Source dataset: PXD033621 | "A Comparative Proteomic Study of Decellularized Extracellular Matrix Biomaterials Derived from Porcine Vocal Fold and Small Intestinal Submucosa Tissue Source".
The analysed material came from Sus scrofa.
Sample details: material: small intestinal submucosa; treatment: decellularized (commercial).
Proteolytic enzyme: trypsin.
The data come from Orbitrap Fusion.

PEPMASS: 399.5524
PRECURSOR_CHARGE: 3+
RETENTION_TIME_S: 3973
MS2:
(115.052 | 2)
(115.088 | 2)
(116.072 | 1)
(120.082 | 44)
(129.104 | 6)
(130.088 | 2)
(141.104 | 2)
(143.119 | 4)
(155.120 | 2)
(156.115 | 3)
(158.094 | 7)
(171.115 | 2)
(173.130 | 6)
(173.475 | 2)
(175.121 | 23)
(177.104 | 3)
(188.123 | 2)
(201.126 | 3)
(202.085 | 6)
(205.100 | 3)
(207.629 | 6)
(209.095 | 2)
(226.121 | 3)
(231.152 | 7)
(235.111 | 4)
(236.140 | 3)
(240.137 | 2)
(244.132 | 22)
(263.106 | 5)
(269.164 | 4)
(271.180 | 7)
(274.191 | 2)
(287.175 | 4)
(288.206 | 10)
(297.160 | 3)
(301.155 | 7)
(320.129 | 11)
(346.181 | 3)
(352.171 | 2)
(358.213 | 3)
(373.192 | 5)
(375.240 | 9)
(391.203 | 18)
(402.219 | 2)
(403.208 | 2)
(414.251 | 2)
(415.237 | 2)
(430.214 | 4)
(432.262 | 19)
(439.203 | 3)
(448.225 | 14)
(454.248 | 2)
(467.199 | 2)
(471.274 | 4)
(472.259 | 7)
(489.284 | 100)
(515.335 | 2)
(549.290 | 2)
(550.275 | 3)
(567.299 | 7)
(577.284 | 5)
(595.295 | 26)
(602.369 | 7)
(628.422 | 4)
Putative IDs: {"KN[+0.9840]FGFLGGSLR": 0.98}
Mods: deamidation on N2
Error: +0.3 ppm
Bond coverage: 9 of 10
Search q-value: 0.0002
Precursor neutral mass: 1195.635 Da
Order not shown by the fragments: K1-N2
Fragment annotation: 115.05: internal GG, 120.08: immonium F, 143.12: internal LG-CO, 158.09: y1-NH3, 171.12: internal LG, 173.13: internal SL-CO, 175.12: y1, 177.10: internal FG-CO, 188.12: y3²⁺, 201.13: internal SL, 202.09: internal GGS, 205.10: internal FG, 207.63: y4-H2O²⁺, 226.12: b2-H2O, 235.11: internal N[+0.9840]F-CO, 236.14: y5-H2O²⁺, 244.13: b2, 263.11: internal N[+0.9840]F, 271.18: y2-NH3, 288.21: y2, 320.13: internal N[+0.9840]FG, 346.18: b6-NH3²⁺, 352.17: internal FGF, 358.21: y3-NH3, 373.19: b3-H2O, 375.24: y3, 391.20: b3, 414.25: y4-H2O, 415.24: y4-NH3, 430.21: b4-H2O, 432.26: y4, 448.23: b4, 467.20: internal N[+0.9840]FGF, 471.27: y5-H2O, 472.26: y5-NH3, 489.28: y5, 567.30: a5, 577.28: b5-H2O, 595.30: b5, 602.37: y6